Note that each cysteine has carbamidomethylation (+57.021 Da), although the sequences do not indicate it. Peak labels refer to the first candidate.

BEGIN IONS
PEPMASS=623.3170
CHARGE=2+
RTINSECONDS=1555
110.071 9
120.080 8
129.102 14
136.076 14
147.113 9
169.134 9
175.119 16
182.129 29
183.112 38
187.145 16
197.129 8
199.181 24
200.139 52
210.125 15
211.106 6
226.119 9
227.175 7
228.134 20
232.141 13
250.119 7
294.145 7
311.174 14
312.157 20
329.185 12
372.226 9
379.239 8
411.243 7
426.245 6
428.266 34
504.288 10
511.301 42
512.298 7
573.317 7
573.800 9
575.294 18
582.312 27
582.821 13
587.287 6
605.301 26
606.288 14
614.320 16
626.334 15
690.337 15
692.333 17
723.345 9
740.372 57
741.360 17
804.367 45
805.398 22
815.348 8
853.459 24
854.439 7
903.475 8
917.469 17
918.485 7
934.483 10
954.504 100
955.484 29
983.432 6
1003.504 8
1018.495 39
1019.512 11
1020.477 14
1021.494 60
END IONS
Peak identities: 175.119 = y1 | 232.141 = y2 | 428.266 = y4 | 575.294 = y5 | 690.337 = y6 | 804.367 = y7 | 917.469 = y8 | 1018.495 = y9 | 228.134 = b2 | 329.185 = b3 | 411.243 = y4-NH3 | 511.301 = y5-CH4SO | 740.372 = y7-CH4SO | 853.459 = y8-CH4SO | 954.504 = y9-CH4SO | 210.125 = b2-H2O | 211.106 = b2-NH3 | 311.174 = b3-H2O | 312.157 = b3-NH3 | 200.139 = a2 | 614.320 = p-H2O++
Proposed peptide: QVTINDM[Oxidation]PVGR
Match probability: 0.99
Modified residues: oxidation on M7
Molecular formula: C51H88N16O18S
Monoisotopic mass: 1244.6183 Da
Precursor mass error: +0.9 ppm

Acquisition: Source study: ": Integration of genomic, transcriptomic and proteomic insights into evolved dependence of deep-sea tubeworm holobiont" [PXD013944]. Sample conditions: organism: Paraescarpia echinospica with endosymbiont; material: trophosome; setting: deep-sea cold seep. The protein sample was treated with trypsin for digestion. The instrument was LTQ Orbitrap.